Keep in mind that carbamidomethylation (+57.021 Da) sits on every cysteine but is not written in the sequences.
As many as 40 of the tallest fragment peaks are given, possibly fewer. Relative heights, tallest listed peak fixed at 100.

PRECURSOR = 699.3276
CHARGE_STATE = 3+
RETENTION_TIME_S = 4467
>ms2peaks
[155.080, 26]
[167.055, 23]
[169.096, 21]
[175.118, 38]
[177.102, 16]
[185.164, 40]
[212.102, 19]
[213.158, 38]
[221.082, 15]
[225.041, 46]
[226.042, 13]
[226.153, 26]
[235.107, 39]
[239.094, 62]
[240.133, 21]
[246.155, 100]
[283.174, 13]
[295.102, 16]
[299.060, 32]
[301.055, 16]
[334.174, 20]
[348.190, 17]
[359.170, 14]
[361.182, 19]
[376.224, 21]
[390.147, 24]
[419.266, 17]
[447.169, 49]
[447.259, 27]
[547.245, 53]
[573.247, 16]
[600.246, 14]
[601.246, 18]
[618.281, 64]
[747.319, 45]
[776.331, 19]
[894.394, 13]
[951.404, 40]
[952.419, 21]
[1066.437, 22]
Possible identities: {"VIYAVPAAGGMDGFEAGEDAR": "99%"}
Modified residues: none
Monoisotopic mass: 2094.9681 Da
Precursor mass error: -3.4 ppm
Cleavages seen: 12 of 20
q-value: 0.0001
From protein: Uncharacterized protein (NITMOv2_1458, A0A0K2GAB3)
Location: 179-199
Taxon: Nitrospira moscoviensis
Order not shown by the fragments: V1-I2, V5-M11, G17-E18
Peak annotations: 246.155 = y2 | 618.281 = y6 | 547.245 = y5 | 747.319 = y7 | 951.404 = y9 | 185.164 = a2 | 235.107 = internal-YA | 213.158 = b2 | 175.118 = y1 | 447.259 = b4 | 1066.437 = y10 | 169.096 = internal-PA | 376.224 = b3 | 240.133 = internal-PAA | 334.174 = internal-YAV | 361.182 = y3 | 601.246 = y6-NH3 | 419.266 = a4 | 348.190 = internal-IYA | 894.394 = y8

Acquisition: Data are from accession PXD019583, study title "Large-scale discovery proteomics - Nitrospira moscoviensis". This sample is of Nitrospira moscoviensis origin. Recorded for this sample: run type: fraction series; strain: M-1; genome: NZ_CP011801.1; material: cells; medium: NOB mineral salts medium with nitrite; setting: membrane bioreactor, steady state; extract: soluble protein fraction, high pH reversed-phase fractionated; fraction: high pH fraction 4. Peptides were produced with trypsin as the protease. Acquired on Q Exactive.